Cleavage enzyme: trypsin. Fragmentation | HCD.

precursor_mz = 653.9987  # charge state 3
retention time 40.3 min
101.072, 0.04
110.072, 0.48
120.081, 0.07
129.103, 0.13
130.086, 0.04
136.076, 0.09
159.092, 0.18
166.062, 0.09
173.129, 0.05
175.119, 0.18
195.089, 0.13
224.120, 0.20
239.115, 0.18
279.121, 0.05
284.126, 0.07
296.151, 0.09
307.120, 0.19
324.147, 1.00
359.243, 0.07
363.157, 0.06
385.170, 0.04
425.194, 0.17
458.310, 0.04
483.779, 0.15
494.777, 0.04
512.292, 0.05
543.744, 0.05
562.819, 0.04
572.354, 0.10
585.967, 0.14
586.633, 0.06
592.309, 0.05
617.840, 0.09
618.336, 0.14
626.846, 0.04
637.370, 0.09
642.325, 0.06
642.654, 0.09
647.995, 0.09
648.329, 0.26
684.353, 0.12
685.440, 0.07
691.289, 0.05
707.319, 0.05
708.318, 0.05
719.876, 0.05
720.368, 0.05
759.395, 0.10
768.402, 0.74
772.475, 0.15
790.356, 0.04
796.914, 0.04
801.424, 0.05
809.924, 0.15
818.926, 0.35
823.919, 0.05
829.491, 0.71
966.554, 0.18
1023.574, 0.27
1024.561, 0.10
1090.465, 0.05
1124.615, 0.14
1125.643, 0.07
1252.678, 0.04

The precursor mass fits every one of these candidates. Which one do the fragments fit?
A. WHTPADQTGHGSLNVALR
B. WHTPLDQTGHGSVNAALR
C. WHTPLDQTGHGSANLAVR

(A)

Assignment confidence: almost certain, 99%
Peaks accounted for: 175.119: y1 +R, 359.243: y3 +AL, 458.310: y4 +V, 572.354: y5 +N, 685.440: y6 +L, 772.475: y7 +S, 829.491: y8 +G, 966.554: y9 +H, 483.779: y9(2+), 1023.574: y10 +G, 512.292: y10(2+), 1124.615: y11 +T, 562.819: y11(2+), 1252.678: y12 +Q, 626.846: y12(2+), 684.353: y13(2+) +D, 719.876: y14(2+) +A, 768.402: y15(2+) +P, 818.926: y16(2+) +T, 324.147: b2 +WH, 425.194: b3 +T, 708.318: b6 +PAD, 617.840: y12-H2O(2+), 618.336: y12-NH3(2+), 759.395: y15-H2O(2+), 809.924: y16-H2O(2+), 296.151: a2, 647.995: precursor-H2O(3+), 648.329: precursor-NH3(3+), 195.089: internal GH, 239.115: internal HT, 284.126: internal PAD, 101.072: imm Q, 110.072: imm H, 159.092: imm W